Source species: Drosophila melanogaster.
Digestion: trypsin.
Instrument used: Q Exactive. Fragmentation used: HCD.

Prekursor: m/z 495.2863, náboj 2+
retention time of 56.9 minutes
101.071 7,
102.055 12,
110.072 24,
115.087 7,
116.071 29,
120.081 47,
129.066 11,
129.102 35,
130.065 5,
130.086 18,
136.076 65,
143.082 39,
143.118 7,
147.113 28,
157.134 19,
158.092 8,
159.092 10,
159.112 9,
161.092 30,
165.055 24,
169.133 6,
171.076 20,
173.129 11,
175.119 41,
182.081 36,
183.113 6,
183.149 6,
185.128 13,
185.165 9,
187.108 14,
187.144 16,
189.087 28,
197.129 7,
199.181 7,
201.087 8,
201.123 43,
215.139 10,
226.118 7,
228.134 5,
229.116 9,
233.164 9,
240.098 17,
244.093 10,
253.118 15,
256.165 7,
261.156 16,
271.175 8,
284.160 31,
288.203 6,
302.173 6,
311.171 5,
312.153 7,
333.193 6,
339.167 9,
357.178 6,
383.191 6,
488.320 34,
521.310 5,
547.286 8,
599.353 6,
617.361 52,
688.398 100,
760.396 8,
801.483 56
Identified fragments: {"y1 +R": 175.119, "y2 +L": 288.203, "y4 +SL": 488.320, "y5 +E": 617.361, "y6 +A": 688.398, "y7 +L": 801.483, "b2 +ST": 189.087, "b3 +L": 302.173, "y1-NH3": 158.092, "y2-NH3": 271.175, "y5-H2O": 599.353, "b2-H2O": 171.076, "b3-H2O": 284.160, "a2": 161.092, "imm E": 102.055}
First choice: STLAESLLR
Probability correct: 99%
PTMs: none | Elemental formula: C42H76N12O15 | Theoretical neutral mass: 988.5553 Da | Matched intensity: 37% | Cleavages seen: 6 of 8 | From protein: Smr domain-containing protein (Dmel\CG7139, Q9XZ11) | Residues: 117-125 | Organism: Drosophila melanogaster | Neutral mass: 988.558 Da | Order not fixed by the main ion series: S1-T2, S6-L7